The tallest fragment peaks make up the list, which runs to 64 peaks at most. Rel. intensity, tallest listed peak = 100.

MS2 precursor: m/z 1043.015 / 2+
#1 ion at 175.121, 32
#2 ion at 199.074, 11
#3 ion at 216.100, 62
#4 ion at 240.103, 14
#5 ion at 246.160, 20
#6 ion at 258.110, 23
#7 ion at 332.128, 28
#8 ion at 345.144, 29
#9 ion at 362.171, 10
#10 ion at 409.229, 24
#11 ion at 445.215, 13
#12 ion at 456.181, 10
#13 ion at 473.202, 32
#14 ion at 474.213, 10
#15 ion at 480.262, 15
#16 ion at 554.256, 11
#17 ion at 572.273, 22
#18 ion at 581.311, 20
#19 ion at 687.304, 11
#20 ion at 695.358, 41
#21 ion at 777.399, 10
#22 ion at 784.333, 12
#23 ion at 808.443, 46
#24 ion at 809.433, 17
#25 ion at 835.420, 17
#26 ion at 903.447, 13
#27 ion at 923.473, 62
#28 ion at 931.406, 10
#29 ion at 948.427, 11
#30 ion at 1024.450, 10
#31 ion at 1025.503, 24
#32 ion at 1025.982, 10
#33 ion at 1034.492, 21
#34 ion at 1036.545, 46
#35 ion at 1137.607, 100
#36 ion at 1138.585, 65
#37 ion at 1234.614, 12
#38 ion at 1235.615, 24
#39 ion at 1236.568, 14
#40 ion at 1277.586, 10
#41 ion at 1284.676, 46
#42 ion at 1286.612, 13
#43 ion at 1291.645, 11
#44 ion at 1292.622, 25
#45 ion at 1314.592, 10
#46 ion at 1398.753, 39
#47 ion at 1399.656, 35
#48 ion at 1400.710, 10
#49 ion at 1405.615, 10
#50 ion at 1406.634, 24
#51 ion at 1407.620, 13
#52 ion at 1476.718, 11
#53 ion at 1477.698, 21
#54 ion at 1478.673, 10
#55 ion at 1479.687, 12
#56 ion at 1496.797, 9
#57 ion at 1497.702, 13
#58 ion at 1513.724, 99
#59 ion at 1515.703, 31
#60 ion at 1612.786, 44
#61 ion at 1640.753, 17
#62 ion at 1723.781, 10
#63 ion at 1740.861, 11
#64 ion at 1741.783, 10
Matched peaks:
  175.12 y1 +R
  246.16 y2 +A
  409.23 y3 +Y
  480.26 y4 +A
  581.31 y5 +T
  695.36 y6 +N
  808.44 y7 +I
  923.47 y8 +D
  1036.55 y9 +L
  1137.61 y10 +T
  1284.68 y11 +F
  1513.72 y13 +DN
  1612.79 y14 +V
  1740.86 y15 +Q
  216.10 b2 +SQ
  345.14 b3 +E
  473.20 b4 +Q
  572.27 b5 +V
  687.30 b6 +D
  948.43 b8 +NF
  1277.59 b11 +TLD
  199.07 b2-NH3
  456.18 b4-NH3
  554.26 b5-H2O
  784.33 b7-NH3
  931.41 b8-NH3
  1034.49 precursor-NH3^2
  240.10 int(QE-H2O)
  258.11 int(QE)
Top candidate: SQEQVDNFTLDINTAYAR
Estimated confidence: confident
Modifications: none; Explained intensity: 60%; Protein match: MICOS complex subunit MIC60 (IMMT, Q16891); Residues: 528-545; Species: Homo sapiens; Measured neutral mass: 2084.015 Da; Stretches of unproven order: S1-Q2

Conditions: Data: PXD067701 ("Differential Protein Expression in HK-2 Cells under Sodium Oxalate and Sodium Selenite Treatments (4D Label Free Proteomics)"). The sample was obtained from Homo sapiens. Experimental condition: strain: HK-2; material: cells. Enzyme: trypsin. Setup: Q Exactive, HCD.